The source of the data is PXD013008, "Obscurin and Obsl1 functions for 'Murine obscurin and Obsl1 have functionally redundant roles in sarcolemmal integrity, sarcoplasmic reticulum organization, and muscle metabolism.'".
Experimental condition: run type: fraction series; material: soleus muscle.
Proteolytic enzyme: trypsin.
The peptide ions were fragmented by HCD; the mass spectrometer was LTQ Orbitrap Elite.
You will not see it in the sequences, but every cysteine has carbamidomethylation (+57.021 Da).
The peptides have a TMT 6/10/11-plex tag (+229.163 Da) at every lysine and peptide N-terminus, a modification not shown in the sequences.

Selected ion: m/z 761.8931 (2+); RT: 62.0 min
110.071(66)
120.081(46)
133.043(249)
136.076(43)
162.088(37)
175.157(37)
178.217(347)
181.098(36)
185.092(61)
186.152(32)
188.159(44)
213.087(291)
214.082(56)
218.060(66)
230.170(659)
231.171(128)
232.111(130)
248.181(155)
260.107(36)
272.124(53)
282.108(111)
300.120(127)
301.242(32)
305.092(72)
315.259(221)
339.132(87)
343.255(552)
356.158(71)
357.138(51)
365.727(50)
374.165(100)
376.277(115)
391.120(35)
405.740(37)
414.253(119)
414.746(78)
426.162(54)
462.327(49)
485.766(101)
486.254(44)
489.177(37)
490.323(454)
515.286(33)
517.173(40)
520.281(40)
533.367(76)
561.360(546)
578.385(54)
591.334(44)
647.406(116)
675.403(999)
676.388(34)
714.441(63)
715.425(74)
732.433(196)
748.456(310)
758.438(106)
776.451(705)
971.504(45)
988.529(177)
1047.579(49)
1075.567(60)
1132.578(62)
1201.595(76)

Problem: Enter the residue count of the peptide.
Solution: Peptide length = 12 residues.

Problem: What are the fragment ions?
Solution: Imm-F = 120.081, Imm-C(cam) = 133.043, internal PD-CO = 185.092, internal PD = 213.087, internal GC = 218.060, whole tag = 230.170, y2 = 231.171, internal CV-CO = 232.111, internal CV = 260.107, internal PDS-H2O = 282.108, internal PDS = 300.120, internal SGC = 305.092, a1 = 315.259, b1 = 343.255, internal PDSG = 357.138, a2 = 462.327, b2 = 490.323, internal PDSGC = 517.173, a3 = 533.367, b3 = 561.360, a4 = 647.406, b4 = 675.403, a5 = 748.456, b5-H2O = 758.438, b5 = 776.451, b7-NH3 = 971.504, b7 = 988.529, b8 = 1075.567, b9 = 1132.578

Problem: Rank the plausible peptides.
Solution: IFANTPDSGCVL
Est. probability: 99%
Lower-ranked matches: nothing close